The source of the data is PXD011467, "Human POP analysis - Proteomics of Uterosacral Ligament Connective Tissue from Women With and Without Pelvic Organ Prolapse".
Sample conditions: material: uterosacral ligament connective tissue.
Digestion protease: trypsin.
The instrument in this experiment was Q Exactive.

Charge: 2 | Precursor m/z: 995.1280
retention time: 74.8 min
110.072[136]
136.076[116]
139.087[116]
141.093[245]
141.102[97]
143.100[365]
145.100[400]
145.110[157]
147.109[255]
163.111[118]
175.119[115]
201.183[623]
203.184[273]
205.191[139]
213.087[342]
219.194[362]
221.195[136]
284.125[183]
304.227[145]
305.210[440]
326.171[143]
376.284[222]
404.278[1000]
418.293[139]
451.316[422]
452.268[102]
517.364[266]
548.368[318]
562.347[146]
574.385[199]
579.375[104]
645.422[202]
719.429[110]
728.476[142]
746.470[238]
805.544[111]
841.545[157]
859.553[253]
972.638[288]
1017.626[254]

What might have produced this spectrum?
(itraq8)-VLGATLLPDLIQK(itraq8) (0.99)

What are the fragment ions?
b1 404.278; tag ion 305.210; y1 451.316; int. PD 213.087; b7 972.638; b2 517.364; y6 1017.626; b6 859.553; b5 746.470; a1 376.284; b4 645.422; b3 574.385; b6-H2O 841.545; y2-NH3 562.347; int. LPD 326.171; y4 805.544; y2 579.375

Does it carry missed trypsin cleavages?
None.

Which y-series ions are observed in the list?
y1, y2, y4 and y6.

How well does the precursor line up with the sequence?
Error in ppm: -4.1 (calculated m/z 995.1320).

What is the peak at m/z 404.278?
At m/z 404.278 the ion is b1, which denotes the first residue (V), charge 1+.